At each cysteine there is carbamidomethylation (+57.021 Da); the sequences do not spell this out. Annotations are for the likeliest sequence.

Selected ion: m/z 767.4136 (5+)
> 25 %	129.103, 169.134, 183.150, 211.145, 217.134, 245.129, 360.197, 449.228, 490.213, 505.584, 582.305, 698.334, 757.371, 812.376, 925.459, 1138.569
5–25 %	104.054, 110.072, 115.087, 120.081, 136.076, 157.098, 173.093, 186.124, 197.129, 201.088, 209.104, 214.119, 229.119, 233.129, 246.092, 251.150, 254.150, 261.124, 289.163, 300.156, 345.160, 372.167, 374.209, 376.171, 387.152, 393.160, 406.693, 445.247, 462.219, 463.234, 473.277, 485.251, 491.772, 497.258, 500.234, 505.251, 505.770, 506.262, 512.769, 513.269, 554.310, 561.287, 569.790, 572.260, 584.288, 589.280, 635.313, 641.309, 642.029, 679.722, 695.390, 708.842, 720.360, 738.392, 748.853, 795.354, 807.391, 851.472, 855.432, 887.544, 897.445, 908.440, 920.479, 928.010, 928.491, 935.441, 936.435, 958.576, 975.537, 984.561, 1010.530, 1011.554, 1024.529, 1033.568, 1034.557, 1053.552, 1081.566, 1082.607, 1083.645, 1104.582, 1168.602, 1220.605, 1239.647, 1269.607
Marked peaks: {"y3": 289.163, "y4": 360.197, "y5": 497.258, "y6": 584.288, "y7": 641.309, "y8": 698.334, "y9": 812.376, "y9(2+)": 406.693, "y10": 925.459, "y10(2+)": 463.234, "y11": 1024.529, "y11(2+)": 512.769, "y12": 1138.569, "y12(2+)": 569.790, "y13": 1269.607, "y13(2+)": 635.313, "y14(2+)": 708.842, "y15(2+)": 757.371, "y15(3+)": 505.251, "y17(2+)": 855.432, "b2": 157.098, "b3": 254.150, "b7": 738.392, "b8": 851.472, "b10": 1053.552, "y9-NH3": 795.354, "y10-NH3": 908.440, "y12-NH3(2+)": 561.287, "y15-NH3(2+)": 748.853, "a2": 129.103, "internal-VP-CO": 169.134, "internal-PL-CO": 183.150, "internal-NV-CO": 186.124, "internal-VP": 197.129, "internal-AH": 209.104, "internal-PL": 211.145, "internal-NV": 214.119, "internal-PF-CO": 217.134, "internal-DL": 229.119, "internal-PY-CO": 233.129, "internal-PF": 245.129, "internal-MN": 246.092, "internal-HI": 251.150, "internal-PY": 261.124, "internal-DLA": 300.156, "internal-MNV": 345.160, "internal-YAH": 372.167, "internal-PLY": 374.209, "internal-PFM": 376.171, "internal-FMN": 393.160, "internal-PLYA": 445.247, "internal-VPLY": 473.277, "internal-LYAH": 485.251, "internal-PFMN": 490.213, "internal-PLYAH": 582.305, "internal-PFMNV": 589.280, "internal-PLYAHI": 695.390, "M immonium": 104.054, "H immonium": 110.072, "F immonium": 120.081, "Y immonium": 136.076, "y15(3+) 13C": 505.584, "y11(2+) 13C": 513.269}
Top candidate: GVPLYAHISDLAGTKKPYVLPVPFMNVLNGGSHAGGR
Confidence: firm, 99%
Mods: none
Elemental formula: C175H274N48O47S
Theoretical neutral mass: 3832.0247 Da
Mass error: +1.8 ppm
Bond coverage: 19 of 36
Protein's organism: Neurospora crassa
Precursor neutral mass: 3832.032 Da

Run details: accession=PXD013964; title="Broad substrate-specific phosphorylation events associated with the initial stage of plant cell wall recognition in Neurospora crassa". Source species: Neurospora crassa. Experimental condition: strain: FGSC 2489; genotype: wild type; medium: Vogel's salts, pre-grown on 2% sucrose; treatment: cellobiose; dose: 0.5%; time: 2 minute. Proteolytic enzyme: trypsin. Instrument used: Q Exactive.